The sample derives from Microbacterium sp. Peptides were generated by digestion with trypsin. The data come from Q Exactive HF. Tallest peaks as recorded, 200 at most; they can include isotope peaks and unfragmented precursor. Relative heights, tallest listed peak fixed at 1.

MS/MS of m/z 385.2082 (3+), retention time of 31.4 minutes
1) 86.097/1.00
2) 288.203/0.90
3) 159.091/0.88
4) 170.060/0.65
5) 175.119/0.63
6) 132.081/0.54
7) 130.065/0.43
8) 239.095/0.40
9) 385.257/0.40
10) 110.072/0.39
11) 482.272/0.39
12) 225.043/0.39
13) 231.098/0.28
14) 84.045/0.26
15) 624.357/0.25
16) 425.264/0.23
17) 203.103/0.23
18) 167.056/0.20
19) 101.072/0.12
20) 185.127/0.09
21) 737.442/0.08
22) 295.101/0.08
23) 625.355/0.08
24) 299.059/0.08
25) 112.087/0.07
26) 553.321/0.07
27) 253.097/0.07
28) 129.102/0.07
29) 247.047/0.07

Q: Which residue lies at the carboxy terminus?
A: Residue: arginine (R).

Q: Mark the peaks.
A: 175.119 y1 +R; 288.203 y2 +L; 425.264 y3 +H; 553.321 y4 +Q; 624.357 y5 +A; 737.442 y6 +L; 185.127 internal LA; 203.103 internal TE-CO; 231.098 internal TE; 84.045 immonium E-H2O; 86.097 immonium L/I; 101.072 immonium Q; 110.072 immonium H; 112.087 immonium R-NH3; 159.091 immonium W; 625.355 y5 13C

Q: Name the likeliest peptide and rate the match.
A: WTELAQHLR, 0.99

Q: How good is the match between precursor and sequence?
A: The calculated m/z equals 385.2086; accordingly, the error equals -1.1 ppm.

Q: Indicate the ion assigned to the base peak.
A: At m/z 86.097 the ion is immonium L/I, which denotes the immonium ion of leucine or isoleucine.